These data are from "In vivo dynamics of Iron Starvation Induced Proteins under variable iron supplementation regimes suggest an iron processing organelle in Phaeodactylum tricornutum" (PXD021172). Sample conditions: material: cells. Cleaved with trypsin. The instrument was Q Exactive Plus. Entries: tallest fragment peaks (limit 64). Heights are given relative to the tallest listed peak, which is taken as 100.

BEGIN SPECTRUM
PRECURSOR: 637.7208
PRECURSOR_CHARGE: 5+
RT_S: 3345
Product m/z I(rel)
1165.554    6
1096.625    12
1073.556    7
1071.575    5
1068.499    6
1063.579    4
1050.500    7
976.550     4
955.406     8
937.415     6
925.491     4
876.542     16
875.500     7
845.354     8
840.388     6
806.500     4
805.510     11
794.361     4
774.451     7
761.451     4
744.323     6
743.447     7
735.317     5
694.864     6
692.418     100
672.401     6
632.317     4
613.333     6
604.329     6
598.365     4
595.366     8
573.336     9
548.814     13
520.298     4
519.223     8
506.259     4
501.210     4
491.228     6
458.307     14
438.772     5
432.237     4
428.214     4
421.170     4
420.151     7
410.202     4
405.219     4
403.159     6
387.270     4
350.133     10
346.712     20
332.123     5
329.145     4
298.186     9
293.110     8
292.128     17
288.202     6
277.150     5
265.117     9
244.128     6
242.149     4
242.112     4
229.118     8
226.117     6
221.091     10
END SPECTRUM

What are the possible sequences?
TTGC[+57.0215]VLDSGDGVSHTVPIYEGYALPHAVIR
Chance of being right: 99%

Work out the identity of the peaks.
mz,ion
221.091,internal-GY
226.117,internal-GVS-H2O
229.118,internal-LD
242.112,b3-H2O
244.128,internal-GVS
265.117,internal-YE-CO
288.202,y2
292.128,internal-GYA
293.110,internal-YE
298.186,y5(2+)
329.145,internal-GDGV
332.123,internal-YEG-H2O
346.712,y6(2+)
350.133,internal-YEG
387.270,y3
420.151,b4
421.170,internal-EGYA
438.772,y8(2+)
458.307,y4
491.228,a5
501.210,b5-H2O
519.223,b5
520.298,y9(2+)
548.814,y10(2+)
595.366,y5
604.329,y11-H2O(2+)
613.333,y11(2+)
692.418,y6
694.864,y12(2+)
735.317,b15-H2O(2+)
744.323,b15(2+)
805.510,y7
876.542,y8
1096.625,y10